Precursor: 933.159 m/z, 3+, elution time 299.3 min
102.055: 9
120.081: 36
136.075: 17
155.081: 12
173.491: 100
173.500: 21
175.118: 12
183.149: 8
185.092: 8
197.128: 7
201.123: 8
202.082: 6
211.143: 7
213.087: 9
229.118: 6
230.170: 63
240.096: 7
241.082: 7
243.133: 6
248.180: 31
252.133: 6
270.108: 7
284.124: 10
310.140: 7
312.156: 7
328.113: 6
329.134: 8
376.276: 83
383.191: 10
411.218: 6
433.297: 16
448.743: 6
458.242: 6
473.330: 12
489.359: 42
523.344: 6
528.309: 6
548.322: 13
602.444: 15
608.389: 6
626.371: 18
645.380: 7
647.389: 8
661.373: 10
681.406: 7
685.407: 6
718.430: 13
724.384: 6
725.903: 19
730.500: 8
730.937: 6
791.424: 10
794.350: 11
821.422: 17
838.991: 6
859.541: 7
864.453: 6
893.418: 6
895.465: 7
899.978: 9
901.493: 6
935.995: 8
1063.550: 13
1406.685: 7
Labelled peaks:
- 102.06: E immonium
- 120.08: F immonium
- 230.17: whole tag
- 376.28: y1
- 411.22: b4++
- 489.36: y2
- 602.44: y3
- 730.50: y4
- 821.42: b4
- 859.54: y5
- 1063.55: b6
- 1406.69: b9
Top candidate: [+229.1629]-SEFK[+100.0160]LELDDVTSNMEQIIK[+229.1629] (toss-up, 40%)

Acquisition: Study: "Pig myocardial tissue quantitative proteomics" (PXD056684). Sample origin: Sus scrofa domesticus. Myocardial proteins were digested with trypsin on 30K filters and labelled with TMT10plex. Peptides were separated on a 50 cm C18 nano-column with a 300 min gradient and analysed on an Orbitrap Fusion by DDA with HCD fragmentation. Conditions of this sample: strain: Large White; material: myocardial tissue. Digestion of the proteins employed trypsin. Acquired on Orbitrap Fusion with HCD.